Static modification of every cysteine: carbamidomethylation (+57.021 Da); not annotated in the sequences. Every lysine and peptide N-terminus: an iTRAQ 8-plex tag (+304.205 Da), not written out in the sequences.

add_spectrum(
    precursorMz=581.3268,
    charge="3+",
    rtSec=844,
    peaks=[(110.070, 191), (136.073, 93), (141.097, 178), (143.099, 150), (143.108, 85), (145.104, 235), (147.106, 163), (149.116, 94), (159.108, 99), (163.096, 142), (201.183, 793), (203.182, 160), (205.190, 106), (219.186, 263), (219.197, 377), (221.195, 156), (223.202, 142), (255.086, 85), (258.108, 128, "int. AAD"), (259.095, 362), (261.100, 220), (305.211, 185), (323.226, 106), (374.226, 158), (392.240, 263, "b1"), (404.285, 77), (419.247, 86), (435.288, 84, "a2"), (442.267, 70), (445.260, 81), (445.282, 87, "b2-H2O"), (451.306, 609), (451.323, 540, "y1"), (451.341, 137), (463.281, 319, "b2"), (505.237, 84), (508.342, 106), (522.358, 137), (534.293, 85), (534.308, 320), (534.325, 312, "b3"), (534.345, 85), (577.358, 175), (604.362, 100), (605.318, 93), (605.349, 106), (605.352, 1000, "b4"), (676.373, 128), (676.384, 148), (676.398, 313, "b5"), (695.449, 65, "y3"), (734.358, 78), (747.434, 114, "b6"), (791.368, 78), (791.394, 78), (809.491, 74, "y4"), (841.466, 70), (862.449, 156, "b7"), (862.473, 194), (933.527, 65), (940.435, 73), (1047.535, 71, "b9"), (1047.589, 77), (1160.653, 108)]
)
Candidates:
1. SAAAAADANLMK [0.99]
Formula: C60[13C]14H128N20[15N]2O23S | Calculated mass: 1740.9654 Da | Bond coverage: 10 of 11 | Residues whose order the peaks leave open: L10-M11

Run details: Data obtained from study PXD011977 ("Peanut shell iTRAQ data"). The sample was taken from Arachis hypogaea. Experimental condition: run type: fraction series; material: shell; extract: high-pH reversed-phase peptide fraction; itraq channels: mixed treatment conditions. Digestion: trypsin. Note that the instrument was TripleTOF 5600.